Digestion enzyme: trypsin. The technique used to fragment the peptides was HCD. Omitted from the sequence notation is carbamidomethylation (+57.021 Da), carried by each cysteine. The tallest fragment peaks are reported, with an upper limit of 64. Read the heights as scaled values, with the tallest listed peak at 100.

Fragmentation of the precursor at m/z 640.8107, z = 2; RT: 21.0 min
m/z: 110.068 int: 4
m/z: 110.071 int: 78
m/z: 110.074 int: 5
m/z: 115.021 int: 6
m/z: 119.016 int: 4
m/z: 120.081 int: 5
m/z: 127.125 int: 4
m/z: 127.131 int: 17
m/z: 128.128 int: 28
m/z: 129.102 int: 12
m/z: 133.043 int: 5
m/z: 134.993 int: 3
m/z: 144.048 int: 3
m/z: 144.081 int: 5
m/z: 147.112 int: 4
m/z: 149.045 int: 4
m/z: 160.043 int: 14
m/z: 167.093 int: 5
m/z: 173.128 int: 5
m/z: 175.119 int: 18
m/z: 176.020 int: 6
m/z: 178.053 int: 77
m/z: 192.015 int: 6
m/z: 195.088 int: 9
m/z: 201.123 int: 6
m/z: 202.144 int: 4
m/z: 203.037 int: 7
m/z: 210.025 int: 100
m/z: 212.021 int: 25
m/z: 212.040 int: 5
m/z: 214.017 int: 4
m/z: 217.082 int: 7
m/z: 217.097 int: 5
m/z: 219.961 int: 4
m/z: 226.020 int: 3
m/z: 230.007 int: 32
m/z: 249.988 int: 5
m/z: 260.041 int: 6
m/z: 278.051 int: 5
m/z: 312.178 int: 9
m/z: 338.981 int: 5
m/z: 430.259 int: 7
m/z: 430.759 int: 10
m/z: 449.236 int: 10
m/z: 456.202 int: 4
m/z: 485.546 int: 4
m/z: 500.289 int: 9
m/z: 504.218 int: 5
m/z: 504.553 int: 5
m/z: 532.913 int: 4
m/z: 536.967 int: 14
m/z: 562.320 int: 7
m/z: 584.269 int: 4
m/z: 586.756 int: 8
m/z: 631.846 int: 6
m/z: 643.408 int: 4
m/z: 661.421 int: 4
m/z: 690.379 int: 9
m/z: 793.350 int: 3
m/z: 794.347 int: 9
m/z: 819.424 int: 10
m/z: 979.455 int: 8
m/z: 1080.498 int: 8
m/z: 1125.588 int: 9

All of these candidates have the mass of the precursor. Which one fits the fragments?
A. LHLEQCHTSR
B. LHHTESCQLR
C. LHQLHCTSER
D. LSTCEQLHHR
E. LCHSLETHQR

Option: D; peptide: LSTCEQLHHR.

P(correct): 0.99
Ions assigned:
  110.071 immonium H
  133.043 immonium C(cam)
  173.128 a2
  175.119 y1
  201.123 b2
  312.178 y2
  449.236 y3
  562.320 y4
  584.269 y9(2+)
  690.379 y5
  819.424 y6
  979.455 y7
  1080.498 y8